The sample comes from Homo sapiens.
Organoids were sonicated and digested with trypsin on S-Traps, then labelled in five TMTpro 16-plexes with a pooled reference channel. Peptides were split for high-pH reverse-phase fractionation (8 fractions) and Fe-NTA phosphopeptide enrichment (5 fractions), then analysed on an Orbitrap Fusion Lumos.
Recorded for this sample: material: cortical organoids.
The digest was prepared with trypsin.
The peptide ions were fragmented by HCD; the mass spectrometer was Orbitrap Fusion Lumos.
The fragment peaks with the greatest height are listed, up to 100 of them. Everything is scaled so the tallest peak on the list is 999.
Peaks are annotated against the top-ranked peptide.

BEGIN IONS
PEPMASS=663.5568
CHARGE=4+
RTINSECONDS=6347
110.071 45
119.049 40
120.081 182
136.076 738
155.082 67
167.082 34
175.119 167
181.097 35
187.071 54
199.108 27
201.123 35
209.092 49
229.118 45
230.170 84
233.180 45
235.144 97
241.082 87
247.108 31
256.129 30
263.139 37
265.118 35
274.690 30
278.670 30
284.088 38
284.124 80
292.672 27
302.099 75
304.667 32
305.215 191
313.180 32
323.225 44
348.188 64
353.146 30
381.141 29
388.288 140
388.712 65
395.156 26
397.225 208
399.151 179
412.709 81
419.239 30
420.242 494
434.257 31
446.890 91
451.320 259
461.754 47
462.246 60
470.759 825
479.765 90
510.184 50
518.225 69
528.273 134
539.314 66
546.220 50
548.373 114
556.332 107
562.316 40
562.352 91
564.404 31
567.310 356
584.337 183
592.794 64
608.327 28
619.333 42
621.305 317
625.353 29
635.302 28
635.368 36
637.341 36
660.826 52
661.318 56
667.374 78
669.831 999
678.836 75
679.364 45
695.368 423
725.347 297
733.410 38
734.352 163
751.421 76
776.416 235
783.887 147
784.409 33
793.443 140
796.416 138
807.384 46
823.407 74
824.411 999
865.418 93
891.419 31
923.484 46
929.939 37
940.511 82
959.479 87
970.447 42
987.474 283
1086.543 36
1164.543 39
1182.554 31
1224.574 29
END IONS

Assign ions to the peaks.
175.119 [y1], 556.332 [y4], 278.670 [y4^2+], 891.419 [y7], 420.242 [b1], 567.310 [b2], 695.368 [b3], 824.411 [b4], 987.474 [b5], 1086.543 [b6], 625.353 [y5-98], 313.180 [y5-98^2+], 793.443 [y7-98], 397.225 [y7-98^2+], 940.511 [y8-98], 470.759 [y8-98^2+], 528.273 [y9-98^2+], 592.794 [y10-98^2+], 621.305 [y11-98^2+], 669.831 [y12-98^2+], 734.352 [y13-98^2+], 783.887 [y14-98^2+], 865.418 [y15-98^2+], 929.939 [y16-98^2+], 807.384 [b4-17], 970.447 [b5-17], 539.314 [a2], 667.374 [a3], 796.416 [a4], 959.479 [a5], 155.082 [PG internal], 187.071 [GE internal], 201.123 [VE-28 internal], 229.118 [VE internal], 235.144 [YV-28 internal], 263.139 [YV internal], 284.088 [GED-18 internal], 284.124 [EPG internal], 302.099 [GED internal], 399.151 [PGED internal], 546.220 [PGEDF internal], 120.081 [imm(F)], 136.076 [imm(Y)], 305.215 [intact tag]

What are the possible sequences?
(+304.21)-DFQEYVEPGEDFPAS(+79.97)PQRR - confident, 99%

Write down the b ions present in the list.
b1, b2, b3, b4, b5 and b6.